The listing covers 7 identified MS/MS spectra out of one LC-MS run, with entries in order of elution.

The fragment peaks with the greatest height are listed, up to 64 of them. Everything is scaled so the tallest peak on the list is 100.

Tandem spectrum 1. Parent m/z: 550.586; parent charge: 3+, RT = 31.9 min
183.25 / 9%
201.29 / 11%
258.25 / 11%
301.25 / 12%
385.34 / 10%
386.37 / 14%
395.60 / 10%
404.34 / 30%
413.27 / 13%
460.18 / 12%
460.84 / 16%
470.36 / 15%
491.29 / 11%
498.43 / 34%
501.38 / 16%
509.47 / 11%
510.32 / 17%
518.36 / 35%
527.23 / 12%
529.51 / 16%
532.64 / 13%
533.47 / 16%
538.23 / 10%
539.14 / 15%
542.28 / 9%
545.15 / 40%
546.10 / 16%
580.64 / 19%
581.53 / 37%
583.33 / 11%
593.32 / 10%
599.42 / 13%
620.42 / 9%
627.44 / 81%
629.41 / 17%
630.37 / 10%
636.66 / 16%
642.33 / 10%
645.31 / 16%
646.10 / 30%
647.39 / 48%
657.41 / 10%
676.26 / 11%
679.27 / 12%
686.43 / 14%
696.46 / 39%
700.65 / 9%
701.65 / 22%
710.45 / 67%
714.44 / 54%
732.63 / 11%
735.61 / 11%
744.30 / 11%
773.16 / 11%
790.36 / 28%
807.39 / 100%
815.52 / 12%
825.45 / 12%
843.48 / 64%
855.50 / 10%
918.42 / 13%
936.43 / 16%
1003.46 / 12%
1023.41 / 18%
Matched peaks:
y(4) 518.36
y(5) +E 647.39
y(6) +C[Carbamidomethyl] 807.39
y(7) +E 936.43
y(8) +S 1023.41
b(3) +VRE 385.34
b(4) +L 498.43
b(5) +E 627.44
b(6) +S 714.44
b(7) +E 843.48
b(8) +C[Carbamidomethyl] 1003.46
y(2)-NH3 258.25
y(6)-NH3 790.36
b(6)-H2O 696.46
b(7)-H2O 825.45
b(7)-H2O^2+ 413.27
a(4) 470.36
a(5) 599.42
y(3) or y(6)^2+ 404.34
Best match: VRELESEC[Carbamidomethyl]ENEQK
Certainty: 99%
Lower-ranked matches: none found
Bond coverage: 7 of 12
Residues whose order the peaks leave open: V1-E3, N10-K13

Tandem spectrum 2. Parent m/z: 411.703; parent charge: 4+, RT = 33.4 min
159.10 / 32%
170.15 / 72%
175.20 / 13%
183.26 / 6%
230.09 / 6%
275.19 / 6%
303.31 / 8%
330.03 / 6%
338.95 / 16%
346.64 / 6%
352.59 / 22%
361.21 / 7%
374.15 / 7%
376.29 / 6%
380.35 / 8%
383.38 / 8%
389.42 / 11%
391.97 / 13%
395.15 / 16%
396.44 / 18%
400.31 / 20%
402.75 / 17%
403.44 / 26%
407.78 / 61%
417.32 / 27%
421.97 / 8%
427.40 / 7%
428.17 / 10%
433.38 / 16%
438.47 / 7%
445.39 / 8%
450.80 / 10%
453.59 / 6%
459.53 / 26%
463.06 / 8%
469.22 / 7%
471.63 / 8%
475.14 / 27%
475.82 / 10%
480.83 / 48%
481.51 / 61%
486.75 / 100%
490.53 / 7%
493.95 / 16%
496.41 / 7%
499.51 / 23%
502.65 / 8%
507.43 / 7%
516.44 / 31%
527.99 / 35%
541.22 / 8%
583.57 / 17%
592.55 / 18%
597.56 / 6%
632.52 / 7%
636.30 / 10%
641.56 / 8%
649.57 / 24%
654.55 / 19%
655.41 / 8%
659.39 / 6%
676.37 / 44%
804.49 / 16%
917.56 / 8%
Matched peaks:
y(1) +R 175.20
y(2) +K 303.31
y(3) +N 417.32
y(4) +V 516.44
y(5) +C[Carbamidomethyl] 676.37
y(5)^2+ 338.95
y(6) +K 804.49
y(6)^2+ 402.75
y(7) +L 917.56
y(7)^2+ 459.53
y(8)^2+ +H 527.99
y(8)^3+ 352.59
y(9)^2+ +E 592.55
y(10)^2+ +N 649.57
y(11)^3+ +C[Carbamidomethyl] 486.75
y(3)-NH3 400.31
y(5)-NH3 659.39
b(7)-H2O^2+ 475.82
y(10)^3+ or a(3) 433.38
imm. W 159.10
Best match: WC[Carbamidomethyl]NEHLKC[Carbamidomethyl]VNKR
Certainty: 99%
Lower-ranked matches: none found
Bond coverage: 11 of 11
Residues whose order the peaks leave open: none

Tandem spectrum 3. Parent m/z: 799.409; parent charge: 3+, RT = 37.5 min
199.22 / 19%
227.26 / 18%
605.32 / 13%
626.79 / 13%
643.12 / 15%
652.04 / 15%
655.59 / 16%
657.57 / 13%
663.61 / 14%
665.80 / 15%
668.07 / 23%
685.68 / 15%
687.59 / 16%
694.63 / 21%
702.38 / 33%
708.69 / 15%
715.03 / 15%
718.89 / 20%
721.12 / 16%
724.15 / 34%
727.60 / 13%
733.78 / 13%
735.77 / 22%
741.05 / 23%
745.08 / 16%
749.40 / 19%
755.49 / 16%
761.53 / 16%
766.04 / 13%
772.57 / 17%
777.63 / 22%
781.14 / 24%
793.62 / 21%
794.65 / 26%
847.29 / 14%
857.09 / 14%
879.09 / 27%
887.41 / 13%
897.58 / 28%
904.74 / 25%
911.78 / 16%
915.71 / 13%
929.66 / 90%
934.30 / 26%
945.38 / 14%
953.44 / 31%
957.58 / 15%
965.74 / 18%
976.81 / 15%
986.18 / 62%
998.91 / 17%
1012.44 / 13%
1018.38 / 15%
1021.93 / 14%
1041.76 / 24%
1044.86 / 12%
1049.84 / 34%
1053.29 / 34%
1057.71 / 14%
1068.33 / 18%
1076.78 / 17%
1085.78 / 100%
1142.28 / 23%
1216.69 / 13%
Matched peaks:
y(5) 605.32
y(6) +P 702.38
y(9) +EPE 1057.71
y(12)^2+ +HM[Oxidation]K 735.77
y(15)^2+ +GTE 879.09
y(16)^2+ +T 929.66
y(17)^2+ +I 986.18
y(18)^2+ +Q 1049.84
y(19)^2+ +A 1085.78
y(19)^3+ 724.15
y(20)^2+ +L 1142.28
b(2) +IL 227.26
a(2) 199.22
p-H2O^3+ 793.62
Best match: ILAQITGTEHM[Oxidation]KEPEPDNTKK
Certainty: 99%
Lower-ranked matches: none found
Bond coverage: 10 of 20
Source protein: PDZ and LIM domain protein 5 isoform X1 (PDLIM5, A0ABM5GK33)
Species: Pogona vitticeps
Residues whose order the peaks leave open: G7-E9, H10-K12, E13-E15, D17-K21

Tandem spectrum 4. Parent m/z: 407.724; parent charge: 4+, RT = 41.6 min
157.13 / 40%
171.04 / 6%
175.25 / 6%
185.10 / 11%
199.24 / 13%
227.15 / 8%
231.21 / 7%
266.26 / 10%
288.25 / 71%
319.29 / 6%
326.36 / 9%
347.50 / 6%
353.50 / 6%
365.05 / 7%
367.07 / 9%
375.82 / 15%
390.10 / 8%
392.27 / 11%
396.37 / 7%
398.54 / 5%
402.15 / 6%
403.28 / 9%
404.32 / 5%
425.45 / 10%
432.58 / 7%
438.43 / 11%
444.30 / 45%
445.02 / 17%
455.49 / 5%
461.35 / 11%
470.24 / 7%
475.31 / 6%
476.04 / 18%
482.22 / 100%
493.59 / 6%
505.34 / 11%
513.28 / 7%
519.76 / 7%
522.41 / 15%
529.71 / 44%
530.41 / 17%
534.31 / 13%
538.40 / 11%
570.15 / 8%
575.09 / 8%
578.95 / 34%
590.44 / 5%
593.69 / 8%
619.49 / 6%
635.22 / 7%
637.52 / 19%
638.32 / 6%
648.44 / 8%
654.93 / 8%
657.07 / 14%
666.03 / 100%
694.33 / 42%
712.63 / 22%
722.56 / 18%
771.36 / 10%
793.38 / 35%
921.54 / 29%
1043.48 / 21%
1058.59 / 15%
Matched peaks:
y(1) +R 175.25
y(2) +L 288.25
y(3) +D 403.28
y(4) +M 534.31
y(5) +C[Carbamidomethyl] 694.33
y(6) +V 793.38
y(7) +K 921.54
y(7)^2+ 461.35
y(8) +H 1058.59
y(8)^2+ 529.71
y(10)^2+ +SK 637.52
y(10)^3+ 425.45
y(11)^2+ +G 666.03
y(11)^3+ 444.30
y(12)^2+ +L 722.56
y(12)^3+ 482.22
b(2) +AL 185.10
y(11)-H2O^2+ 657.07
a(2) or y(1)-H2O 157.13
Best match: ALLGSKHKVC[Carbamidomethyl]MDLR
Certainty: 99%
Lower-ranked matches: none found
Bond coverage: 11 of 13
Source protein: Troponin I, fast skeletal muscle (TNNI2, A0ABM5F8N1)
Species: Pogona vitticeps
Residues whose order the peaks leave open: A1-L2, S5-K6

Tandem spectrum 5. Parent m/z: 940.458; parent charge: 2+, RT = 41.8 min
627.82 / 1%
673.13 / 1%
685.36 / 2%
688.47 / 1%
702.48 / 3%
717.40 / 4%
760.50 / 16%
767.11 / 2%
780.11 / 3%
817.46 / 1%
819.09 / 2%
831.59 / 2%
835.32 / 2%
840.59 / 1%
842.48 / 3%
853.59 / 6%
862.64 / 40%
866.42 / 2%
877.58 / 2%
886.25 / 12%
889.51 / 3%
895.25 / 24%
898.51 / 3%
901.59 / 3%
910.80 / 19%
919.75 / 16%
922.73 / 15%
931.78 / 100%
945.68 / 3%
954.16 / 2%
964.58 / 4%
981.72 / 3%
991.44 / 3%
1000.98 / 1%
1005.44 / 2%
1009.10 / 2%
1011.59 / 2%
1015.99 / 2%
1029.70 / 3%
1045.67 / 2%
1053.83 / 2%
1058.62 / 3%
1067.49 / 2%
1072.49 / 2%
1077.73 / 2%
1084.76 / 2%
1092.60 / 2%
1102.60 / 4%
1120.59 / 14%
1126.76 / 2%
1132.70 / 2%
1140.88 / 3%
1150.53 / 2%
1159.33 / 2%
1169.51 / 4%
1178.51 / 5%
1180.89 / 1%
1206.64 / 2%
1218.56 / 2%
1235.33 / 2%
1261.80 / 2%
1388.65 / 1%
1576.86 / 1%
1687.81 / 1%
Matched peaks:
y(6) 702.48
y(8) +C[Carbamidomethyl]E 991.44
y(9) +E 1120.59
b(6) 760.50
b(7) +E 889.51
b(9) +C[Carbamidomethyl]E 1178.51
y(9)-H2O 1102.60
p-H2O^2+ 931.78
Best match: FREVLDEC[Carbamidomethyl]EARVNSR
Certainty: 99%
Lower-ranked matches: none found
Bond coverage: 3 of 14
Source protein: Cytochrome b-c1 complex subunit 6 (UQCRH, A0ABM5G7Q4)
Species: Pogona vitticeps
Residues whose order the peaks leave open: F1-D6, C8-E9, A10-R15

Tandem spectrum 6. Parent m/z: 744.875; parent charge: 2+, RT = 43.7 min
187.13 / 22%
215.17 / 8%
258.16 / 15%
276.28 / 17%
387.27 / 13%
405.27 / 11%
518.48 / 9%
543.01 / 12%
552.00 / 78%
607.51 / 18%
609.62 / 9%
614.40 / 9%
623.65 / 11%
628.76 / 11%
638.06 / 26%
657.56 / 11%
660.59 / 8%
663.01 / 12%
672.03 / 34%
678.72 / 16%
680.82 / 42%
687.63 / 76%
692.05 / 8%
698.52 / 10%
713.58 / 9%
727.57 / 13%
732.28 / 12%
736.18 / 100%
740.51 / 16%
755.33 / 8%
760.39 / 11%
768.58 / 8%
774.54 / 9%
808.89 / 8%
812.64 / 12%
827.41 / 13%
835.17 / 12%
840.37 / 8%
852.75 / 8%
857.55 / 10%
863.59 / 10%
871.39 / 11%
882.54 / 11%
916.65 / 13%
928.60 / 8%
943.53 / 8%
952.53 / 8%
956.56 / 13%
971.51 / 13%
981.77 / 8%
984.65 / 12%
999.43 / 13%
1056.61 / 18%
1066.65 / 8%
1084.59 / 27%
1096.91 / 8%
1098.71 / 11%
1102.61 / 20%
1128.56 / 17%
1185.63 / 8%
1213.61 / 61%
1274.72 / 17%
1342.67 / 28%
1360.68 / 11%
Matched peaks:
y(2) +EK 276.28
y(3) +E 405.27
y(6) +KNI 760.39
y(7) +R 916.65
y(8) +W 1102.61
y(8)^2+ 552.00
y(9)^2+ +D 609.62
y(10) +G 1274.72
y(10)^2+ 638.06
y(11)^2+ +V 687.63
b(2) +DV 215.17
b(7) 857.55
b(8) +N 971.51
b(9) +I 1084.59
b(10) +E 1213.61
b(10)^2+ 607.51
b(11) +E 1342.67
b(11)^2+ 672.03
y(2)-H2O 258.16
y(5)-H2O 614.40
b(7)-NH3 840.37
b(9)-H2O 1066.65
a(2) 187.13
a(8) 943.53
a(9) 1056.61
a(10) 1185.63
b(4) or y(3)-H2O 387.27
b(9)^2+ or y(8)-H2O^2+ 543.01
p-H2O^2+ 736.18
Best match: DVGDWRKNIEEK
Certainty: 99%
Lower-ranked matches: none found
Bond coverage: 11 of 11
Source protein: Troponin I, fast skeletal muscle (TNNI2, A0ABM5F8N1)
Species: Pogona vitticeps
Residues whose order the peaks leave open: none

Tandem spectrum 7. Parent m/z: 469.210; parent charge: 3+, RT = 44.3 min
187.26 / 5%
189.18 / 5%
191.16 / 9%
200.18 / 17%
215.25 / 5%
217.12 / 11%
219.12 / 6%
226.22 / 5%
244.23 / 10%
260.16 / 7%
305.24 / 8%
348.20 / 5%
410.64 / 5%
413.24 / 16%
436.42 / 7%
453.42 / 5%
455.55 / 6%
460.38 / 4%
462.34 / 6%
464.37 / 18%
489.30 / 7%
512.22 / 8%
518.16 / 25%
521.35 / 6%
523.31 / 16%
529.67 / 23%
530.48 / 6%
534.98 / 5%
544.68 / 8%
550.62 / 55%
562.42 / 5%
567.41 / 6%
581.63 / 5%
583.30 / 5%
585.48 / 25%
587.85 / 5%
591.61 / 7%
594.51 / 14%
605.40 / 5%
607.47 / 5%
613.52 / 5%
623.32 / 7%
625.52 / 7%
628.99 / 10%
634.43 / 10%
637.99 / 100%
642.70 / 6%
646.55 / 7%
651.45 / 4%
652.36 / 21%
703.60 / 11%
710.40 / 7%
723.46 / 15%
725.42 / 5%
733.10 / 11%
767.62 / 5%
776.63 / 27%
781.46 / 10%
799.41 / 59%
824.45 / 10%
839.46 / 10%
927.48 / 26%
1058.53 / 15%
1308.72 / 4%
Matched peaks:
y(3) +SAK 305.24
y(5) +SM 523.31
y(6) +E 652.36
y(7) +F 799.41
y(8) +K 927.48
y(8)^2+ 464.37
y(9) +M 1058.53
y(9)^2+ 529.67
y(10)^2+ +E 594.51
y(11)^2+ +S 637.99
b(2) +MS 219.12
b(3) +E 348.20
y(2)-H2O 200.18
y(10)-H2O^2+ 585.48
y(11)-H2O^2+ 628.99
a(2) 191.16
Best match: MSEMKFESMSAK
Certainty: 99%
Lower-ranked matches: none found
Bond coverage: 8 of 11
Source protein: Titin (TTN, A0ABM5EUM0)
Species: Pogona vitticeps
Residues whose order the peaks leave open: S8-M9, S10-K12

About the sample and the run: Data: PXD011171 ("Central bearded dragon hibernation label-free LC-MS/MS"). Sampled organism(s): Pogona vitticeps. The proteins underwent trypsin digestion. Data acquired on Orbitrap Fusion Lumos. Low-resolution MS/MS; allow 0.5 m/z on fragment masses.